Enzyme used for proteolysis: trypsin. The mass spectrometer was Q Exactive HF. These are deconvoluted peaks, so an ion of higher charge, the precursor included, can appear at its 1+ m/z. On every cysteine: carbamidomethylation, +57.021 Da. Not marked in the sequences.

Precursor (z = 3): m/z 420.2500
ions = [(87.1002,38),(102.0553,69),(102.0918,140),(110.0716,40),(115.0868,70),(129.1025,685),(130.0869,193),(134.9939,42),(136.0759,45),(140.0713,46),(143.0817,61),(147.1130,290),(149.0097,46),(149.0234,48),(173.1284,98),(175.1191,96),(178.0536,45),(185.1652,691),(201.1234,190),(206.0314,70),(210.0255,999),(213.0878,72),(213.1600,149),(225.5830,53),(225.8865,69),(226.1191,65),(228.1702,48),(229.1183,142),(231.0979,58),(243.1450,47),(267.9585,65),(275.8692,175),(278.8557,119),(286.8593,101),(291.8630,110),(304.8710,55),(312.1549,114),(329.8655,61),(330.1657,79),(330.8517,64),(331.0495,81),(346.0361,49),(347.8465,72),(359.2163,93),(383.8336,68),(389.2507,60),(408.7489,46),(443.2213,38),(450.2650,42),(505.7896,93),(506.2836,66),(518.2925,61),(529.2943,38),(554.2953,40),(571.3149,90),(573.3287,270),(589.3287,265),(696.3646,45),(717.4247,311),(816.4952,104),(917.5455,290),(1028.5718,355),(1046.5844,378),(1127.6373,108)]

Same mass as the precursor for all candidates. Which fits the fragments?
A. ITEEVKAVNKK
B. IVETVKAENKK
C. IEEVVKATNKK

Best fit: B
b and y ion matches: 3 for A, 12 for B and 3 for C.

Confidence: 99%
Fragment ions: 102.0553 is E immonium, 129.1025 is y1-H2O, 130.0869 is y1-NH3, 147.1130 is y1, 173.1284 is internal TV-CO, 185.1652 is a2, 201.1234 is internal TV, 213.0878 is internal ET-H2O, 213.1600 is b2, 228.1702 is internal VK, 229.1183 is internal VE, 231.0979 is internal ET, 243.1450 is internal NK, 312.1549 is internal VET-H2O, 330.1657 is internal VET, 359.2163 is y6^2, 389.2507 is y3, 408.7489 is y7^2, 443.2213 is internal KAEN, 450.2650 is y8-H2O^2, 518.2925 is y4, 571.3149 is y5-H2O, 573.3287 is y10^2, 589.3287 is y5, 717.4247 is y6, 816.4952 is y7, 917.5455 is y8, 1028.5718 is y9-H2O, 1046.5844 is y9, 1127.6373 is y10-H2O